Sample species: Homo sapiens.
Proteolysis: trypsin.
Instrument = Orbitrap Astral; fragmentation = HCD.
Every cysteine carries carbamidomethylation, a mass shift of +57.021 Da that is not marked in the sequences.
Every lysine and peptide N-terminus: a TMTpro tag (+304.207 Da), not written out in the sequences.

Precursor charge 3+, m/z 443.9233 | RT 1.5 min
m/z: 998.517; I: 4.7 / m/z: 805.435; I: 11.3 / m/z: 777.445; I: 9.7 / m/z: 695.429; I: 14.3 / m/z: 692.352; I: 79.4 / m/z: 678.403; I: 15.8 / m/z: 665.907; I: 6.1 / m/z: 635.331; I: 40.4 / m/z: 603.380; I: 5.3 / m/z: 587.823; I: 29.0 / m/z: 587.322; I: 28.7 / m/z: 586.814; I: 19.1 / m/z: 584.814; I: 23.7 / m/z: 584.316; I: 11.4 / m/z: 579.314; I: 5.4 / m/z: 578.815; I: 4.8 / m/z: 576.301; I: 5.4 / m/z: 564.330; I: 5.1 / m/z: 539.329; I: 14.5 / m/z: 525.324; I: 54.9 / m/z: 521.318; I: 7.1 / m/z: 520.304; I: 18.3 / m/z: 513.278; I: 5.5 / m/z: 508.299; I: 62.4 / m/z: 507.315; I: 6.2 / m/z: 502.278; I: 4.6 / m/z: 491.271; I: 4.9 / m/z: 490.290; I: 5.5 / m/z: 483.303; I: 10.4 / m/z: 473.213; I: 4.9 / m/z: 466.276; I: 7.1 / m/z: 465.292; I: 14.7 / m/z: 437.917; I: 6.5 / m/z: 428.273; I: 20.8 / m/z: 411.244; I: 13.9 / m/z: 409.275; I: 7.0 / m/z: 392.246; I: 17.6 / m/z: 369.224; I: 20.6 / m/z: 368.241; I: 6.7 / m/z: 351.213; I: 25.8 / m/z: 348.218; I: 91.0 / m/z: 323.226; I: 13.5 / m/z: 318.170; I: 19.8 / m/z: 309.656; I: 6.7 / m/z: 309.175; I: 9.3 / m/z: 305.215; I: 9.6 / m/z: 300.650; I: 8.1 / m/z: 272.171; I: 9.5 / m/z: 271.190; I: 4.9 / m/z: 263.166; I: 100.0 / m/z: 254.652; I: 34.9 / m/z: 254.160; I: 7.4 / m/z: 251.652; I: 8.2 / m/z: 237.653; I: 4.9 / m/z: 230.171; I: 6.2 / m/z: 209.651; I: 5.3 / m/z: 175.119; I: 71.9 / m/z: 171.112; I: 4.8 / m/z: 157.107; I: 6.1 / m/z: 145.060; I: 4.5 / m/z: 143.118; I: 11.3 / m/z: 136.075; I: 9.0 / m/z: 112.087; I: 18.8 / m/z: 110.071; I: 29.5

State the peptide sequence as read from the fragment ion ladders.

Precursor: m/z 443.9233; charge: 3+; neutral mass: 1328.748 Da.

y series from the C-terminal end, starting value H2O + H+ (19.018):
y1 175.119: +156.101 = R
y3 428.273: +253.154 = possibly P + R (order not shown)
y4 525.324: +97.051 = P
y6 695.429: +170.105 = possibly A + V, or G + L/I (order not shown)
From the final y ion to the whole peptide (MH+): 634.33 = a stretch of undetermined residues

Stepping through the b ions from the N-terminus, beginning from a proton (1.007):
b1 392.246: +391.239 = S with the terminal +304.21
b2 520.304: +128.058 = Q
b3 635.331: +115.027 = D
b4 692.352: +57.021 = G
b5 805.435: +113.083 = L/I

The steps fix SQDGLP<253.154>R, where a mass stands for residues that they leave open. Leu and Ile weigh the same, so both are written L.

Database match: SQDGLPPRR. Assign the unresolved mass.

PR weighs 253.154, for the gap of 253.154.
Peptide mass: 1328.749 Da (calculated).

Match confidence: high, 99%
Peak labels: 263.166: y4++, 348.218: y6++, 692.352: b4, 175.119: y1, 508.299: y4-NH3, 525.324: y4, 635.331: b3, 254.652: y4-NH3++, 351.213: internal-PPR, 428.273: y3, 112.087: imm(R-NH3), 520.304: b2, 392.246: b1, 678.403: y6-NH3, 695.429: y6, 411.244: y3-NH3, 805.435: b5, 143.118: internal-GL-CO, 777.445: a5, 305.215: whole tag, 254.160: internal-PR, 437.917: p-H2O+++, 507.315: y4-H2O, 157.107: y1-H2O, 171.112: internal-GL